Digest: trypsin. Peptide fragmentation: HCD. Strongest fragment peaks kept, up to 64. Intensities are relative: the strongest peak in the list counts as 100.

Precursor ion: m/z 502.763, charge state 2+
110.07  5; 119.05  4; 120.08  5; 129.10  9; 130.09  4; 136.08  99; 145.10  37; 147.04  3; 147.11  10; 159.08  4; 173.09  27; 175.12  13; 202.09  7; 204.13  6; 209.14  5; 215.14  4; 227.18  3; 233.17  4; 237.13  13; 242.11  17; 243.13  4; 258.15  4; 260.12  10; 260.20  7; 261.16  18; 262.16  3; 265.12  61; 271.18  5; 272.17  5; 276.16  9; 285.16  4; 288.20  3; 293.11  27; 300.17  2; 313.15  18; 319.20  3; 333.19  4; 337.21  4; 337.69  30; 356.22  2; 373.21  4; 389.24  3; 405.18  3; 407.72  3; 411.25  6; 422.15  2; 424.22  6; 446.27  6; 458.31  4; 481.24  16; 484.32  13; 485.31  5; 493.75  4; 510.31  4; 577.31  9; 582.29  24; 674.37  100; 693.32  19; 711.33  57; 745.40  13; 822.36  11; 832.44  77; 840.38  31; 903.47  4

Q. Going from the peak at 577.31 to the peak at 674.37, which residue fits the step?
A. The difference is 97.06, which corresponds to proline (P), residue mass 97.05.

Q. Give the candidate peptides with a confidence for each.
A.
1. TASAPMLASR | 0.99

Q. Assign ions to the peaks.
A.
a2: 145.10
internal AS: 159.08
b2: 173.09
y1: 175.12
b3-18: 242.11
b3: 260.12
b4-18: 313.15
y3: 333.19
y6^2: 337.69
y7^2: 373.21
y8-18^2: 407.72
y4: 446.27
prec-18^2: 493.75
y5: 577.31
y6: 674.37
y7: 745.40
y8: 832.44
y9: 903.47

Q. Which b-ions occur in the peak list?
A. b2 and b3.